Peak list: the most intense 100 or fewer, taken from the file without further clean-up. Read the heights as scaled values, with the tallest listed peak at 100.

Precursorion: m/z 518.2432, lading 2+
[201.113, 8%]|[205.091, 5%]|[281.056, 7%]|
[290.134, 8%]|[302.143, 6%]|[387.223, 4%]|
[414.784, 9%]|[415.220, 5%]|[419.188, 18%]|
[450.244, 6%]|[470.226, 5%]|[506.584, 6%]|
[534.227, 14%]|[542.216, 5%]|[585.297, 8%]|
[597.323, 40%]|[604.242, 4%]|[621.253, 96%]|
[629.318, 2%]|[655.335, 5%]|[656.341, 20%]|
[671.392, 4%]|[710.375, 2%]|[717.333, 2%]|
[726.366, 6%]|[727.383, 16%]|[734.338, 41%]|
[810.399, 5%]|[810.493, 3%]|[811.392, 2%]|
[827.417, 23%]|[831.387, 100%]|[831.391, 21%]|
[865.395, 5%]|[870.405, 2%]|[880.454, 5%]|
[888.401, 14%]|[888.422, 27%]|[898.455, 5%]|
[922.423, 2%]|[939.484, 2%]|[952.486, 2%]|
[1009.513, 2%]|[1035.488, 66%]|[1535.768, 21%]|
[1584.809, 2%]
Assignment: FGPLSDEDR, firm
Modified residues: none; Monoisotopic mass: 1034.4669 Da; Intensity explained: 43%; Backbone bonds with an ion: 6 of 8; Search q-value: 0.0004; Protein: NADH dehydrogenase [ubiquinone] flavoprotein 1, mitochondrial (ndufv1.L, Q8AVD7); Protein positions: 38-46; Protein's organism: Xenopus laevis; Measured neutral mass: 1034.472 Da
Peak assignments: 419.188 y3+, 534.227 y4+, 621.253 y5+, 734.338 y6+, 831.387 y7+, 870.405 y8-H2O+, 888.401 y8+

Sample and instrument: The sample was taken from Xenopus laevis. The sample: material: chromatin immunoprecipitate from sperm nuclei replicated in egg extract; extract: formaldehyde cross-linked chromatin immunoprecipitation, in-gel tryptic digest. Digest: trypsin. MS/MS acquired on TripleTOF 4600.